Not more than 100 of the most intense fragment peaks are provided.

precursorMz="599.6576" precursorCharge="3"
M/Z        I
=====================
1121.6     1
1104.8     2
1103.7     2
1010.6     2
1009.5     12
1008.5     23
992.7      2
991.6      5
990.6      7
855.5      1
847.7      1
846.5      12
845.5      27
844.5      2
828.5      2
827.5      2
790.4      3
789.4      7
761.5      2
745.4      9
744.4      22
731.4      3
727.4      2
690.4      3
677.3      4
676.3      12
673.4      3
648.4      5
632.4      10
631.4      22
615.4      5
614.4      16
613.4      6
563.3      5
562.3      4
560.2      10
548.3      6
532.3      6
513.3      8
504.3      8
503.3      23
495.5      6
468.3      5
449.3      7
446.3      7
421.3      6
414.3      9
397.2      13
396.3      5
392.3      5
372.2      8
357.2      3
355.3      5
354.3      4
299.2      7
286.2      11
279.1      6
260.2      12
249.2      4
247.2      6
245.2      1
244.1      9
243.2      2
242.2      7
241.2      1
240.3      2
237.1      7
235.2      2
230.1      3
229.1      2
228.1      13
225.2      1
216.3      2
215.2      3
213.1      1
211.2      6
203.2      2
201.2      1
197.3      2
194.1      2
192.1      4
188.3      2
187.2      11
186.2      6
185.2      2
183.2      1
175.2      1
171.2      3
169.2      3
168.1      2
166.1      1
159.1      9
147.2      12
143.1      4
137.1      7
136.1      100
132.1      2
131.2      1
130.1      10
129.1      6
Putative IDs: {"VQGLDYIYTLQGWLK": 0.65, "VQGLDYLYTLQGWLK": 0.30}
Mass alone cannot separate the I and L versions.
Peak assignments (best match): 129.1 (y1-H2O), 130.1 (y1-NH3), 136.1 (Imm-Y), 147.2 (y1), 159.1 (Imm-W), 228.1 (b2), 242.2 (y2-H2O), 260.2 (y2), 414.3 (y7-H2O 2+), 446.3 (y3), 503.3 (y4), 504.3 (y4 iso1), 513.3 (b5), 614.4 (y5-NH3), 615.4 (y5-NH3 iso1), 631.4 (y5), 632.4 (y5 iso1), 676.3 (b6), 677.3 (b6 iso1), 744.4 (y6), 745.4 (y6 iso1), 789.4 (b7), 790.4 (b7 iso1), 827.5 (y7-H2O), 845.5 (y7), 846.5 (y7 iso1), 990.6 (y8-H2O), 991.6 (y8-H2O iso1), 1008.5 (y8), 1009.5 (y8 iso1), 1103.7 (y9-H2O)

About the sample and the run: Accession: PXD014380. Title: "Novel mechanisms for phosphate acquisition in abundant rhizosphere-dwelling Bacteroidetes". Sample from Flavobacterium sp. 316. Cultures in Minimal A medium (glucose) with 1.4 mM or 50 µM KH2PO4, harvested mid-exponential (~18 h); tryptic peptides, nanoLC reversed phase C18 (PepMap), Orbitrap Fusion, HCD with ion trap MS2, label-free quantification (MaxQuant). Recorded for this sample: strain: DSM2064 (UW101); treatment: phosphate replete; dose: 1.4 mM KH2PO4; medium: Minimal A medium with glucose. Peptides were generated by digestion with trypsin. Spectra were acquired on Orbitrap Fusion ETD. Fragments were measured at unit resolution, so match them within 0.5 m/z.